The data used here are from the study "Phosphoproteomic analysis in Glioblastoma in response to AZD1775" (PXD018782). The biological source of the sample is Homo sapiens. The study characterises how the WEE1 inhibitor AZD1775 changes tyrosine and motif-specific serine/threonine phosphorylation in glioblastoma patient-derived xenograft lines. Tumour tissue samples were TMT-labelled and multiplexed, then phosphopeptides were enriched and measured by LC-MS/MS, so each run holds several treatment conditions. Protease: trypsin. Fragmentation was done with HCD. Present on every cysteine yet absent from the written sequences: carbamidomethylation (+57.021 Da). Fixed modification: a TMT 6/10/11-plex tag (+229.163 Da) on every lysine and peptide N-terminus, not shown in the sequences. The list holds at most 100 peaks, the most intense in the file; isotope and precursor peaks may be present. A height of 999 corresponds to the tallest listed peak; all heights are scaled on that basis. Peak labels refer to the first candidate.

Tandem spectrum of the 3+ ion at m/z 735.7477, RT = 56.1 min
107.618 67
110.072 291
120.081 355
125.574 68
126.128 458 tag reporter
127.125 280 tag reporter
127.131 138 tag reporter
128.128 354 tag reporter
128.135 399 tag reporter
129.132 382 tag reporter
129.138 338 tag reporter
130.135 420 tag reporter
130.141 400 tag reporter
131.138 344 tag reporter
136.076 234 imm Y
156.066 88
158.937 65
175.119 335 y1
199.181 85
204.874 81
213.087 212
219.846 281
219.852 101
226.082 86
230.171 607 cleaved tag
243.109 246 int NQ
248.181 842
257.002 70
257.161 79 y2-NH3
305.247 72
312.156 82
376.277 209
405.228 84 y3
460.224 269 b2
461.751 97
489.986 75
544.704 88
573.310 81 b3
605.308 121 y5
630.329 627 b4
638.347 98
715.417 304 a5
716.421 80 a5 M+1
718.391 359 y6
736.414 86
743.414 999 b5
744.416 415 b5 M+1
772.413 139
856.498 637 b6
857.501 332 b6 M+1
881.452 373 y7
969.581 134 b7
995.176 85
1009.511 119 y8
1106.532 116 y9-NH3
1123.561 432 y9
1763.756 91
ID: DDIGIILINQYIAEMVR (very strong)
Formula: C96[13C]4H166N23[15N]O29S
Precursor mass error: +6.1 ppm
Explained intensity: 73%
Protein match: V-type proton ATPase subunit F (ATP6V1F, Q16864)
Protein positions: 59-75
Protein's organism: Homo sapiens